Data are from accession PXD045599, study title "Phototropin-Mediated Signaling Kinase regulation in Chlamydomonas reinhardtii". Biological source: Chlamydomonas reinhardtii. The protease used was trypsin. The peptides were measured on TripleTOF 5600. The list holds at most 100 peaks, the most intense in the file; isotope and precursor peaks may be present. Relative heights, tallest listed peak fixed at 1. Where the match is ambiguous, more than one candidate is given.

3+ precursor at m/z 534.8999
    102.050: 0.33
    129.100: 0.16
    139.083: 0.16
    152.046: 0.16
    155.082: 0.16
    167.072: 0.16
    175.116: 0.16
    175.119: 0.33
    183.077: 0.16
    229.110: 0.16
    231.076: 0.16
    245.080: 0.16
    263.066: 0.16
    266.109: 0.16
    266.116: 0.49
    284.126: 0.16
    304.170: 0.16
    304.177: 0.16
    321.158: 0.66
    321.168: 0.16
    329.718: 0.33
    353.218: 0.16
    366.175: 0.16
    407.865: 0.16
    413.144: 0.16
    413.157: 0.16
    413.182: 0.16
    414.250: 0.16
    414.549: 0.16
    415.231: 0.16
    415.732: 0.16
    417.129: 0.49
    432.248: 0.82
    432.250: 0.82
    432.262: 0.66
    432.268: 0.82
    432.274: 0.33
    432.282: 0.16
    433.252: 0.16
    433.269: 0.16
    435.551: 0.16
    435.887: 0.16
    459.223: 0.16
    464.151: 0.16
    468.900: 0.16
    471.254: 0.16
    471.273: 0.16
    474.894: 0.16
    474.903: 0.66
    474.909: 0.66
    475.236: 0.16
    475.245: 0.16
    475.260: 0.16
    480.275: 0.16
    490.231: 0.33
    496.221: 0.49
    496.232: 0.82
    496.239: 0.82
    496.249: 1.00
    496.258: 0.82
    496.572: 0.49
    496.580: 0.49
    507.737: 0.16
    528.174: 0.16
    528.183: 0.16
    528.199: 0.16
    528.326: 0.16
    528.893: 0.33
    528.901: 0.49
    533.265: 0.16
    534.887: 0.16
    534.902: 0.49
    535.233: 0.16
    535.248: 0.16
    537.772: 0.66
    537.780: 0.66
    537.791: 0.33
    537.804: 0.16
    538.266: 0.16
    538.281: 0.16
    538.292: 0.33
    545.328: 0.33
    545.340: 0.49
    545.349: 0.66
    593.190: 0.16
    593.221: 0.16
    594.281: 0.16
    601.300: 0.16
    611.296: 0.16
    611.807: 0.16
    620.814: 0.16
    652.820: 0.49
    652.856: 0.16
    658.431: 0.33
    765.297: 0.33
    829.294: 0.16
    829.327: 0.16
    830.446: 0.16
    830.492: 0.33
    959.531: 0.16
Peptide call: EAT(ph)M(ox)DEGDLIKER
Match probability: 0.99
Calculated monoisotopic mass: 1601.6644 Da; Intensity explained: 21%; Cleavages seen: 8 of 12; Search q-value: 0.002; Source protein: NIF system FeS cluster assembly NifU C-terminal domain-containing protein (CHLRE_17g710800v5, A0A2K3CPL6); Location: 315-327; Protein's organism: Chlamydomonas reinhardtii; Neutral mass: 1601.678 Da; Order taken from the database: E1-T3, G7-D8, K11-E12
Explained peaks:
175.119,y1
183.077,b2-H2O
284.126,b3-H3PO4
329.718,y5^2
407.865,y10^3
414.250,y3-H2O
415.231,y3-NH3
432.262,y3
471.254,y8-H2O^2
528.326,y4-NH3
528.893,precursor-H2O^3
534.902,precursor^3
535.233,precursor^3 M+1
537.772,y9^2
545.340,y4
611.296,y10^2
652.820,y11-H3PO4^2
658.431,y5
830.492,y7
959.531,y8